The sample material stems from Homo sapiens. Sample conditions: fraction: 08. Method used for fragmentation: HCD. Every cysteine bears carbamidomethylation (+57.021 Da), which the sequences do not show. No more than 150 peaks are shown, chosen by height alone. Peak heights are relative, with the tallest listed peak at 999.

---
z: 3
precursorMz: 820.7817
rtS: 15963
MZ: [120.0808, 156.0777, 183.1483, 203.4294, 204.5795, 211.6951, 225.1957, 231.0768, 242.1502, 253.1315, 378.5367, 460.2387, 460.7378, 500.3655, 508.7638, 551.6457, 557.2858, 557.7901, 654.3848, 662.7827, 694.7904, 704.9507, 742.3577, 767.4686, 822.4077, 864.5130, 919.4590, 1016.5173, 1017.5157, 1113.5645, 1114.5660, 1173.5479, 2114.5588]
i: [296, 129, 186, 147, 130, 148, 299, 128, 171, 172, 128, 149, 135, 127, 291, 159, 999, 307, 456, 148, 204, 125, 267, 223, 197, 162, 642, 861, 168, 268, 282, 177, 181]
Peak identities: y(1) (156.0777), b(2) (242.1502), y(2) (253.1315), y(9)²⁺ (460.2387), y(9)²⁺+i (460.7378), y(10)²⁺ (508.7638), y(11)²⁺ (557.2858), y(11)²⁺+i (557.7901), b(6) (654.3848), y(15)²⁺ (742.3577), b(7) (767.4686), y(8) (822.4077), b(8) (864.5130), y(9) (919.4590), y(10) (1016.5173), y(10)+i (1017.5157), y(11) (1113.5645), y(11)+i (1114.5660)
Candidate peptides:
1) LQLGELIPIPADSPPPPALSSNPH, fairly high
Formula: C112H178N28O34
Bonds covered: 11 of 23
Taxon: Homo sapiens
Precursor neutral mass: 2459.323 Da
Stretches of unproven order: L1-Q2, L3-L6, P10-S13, P17-N22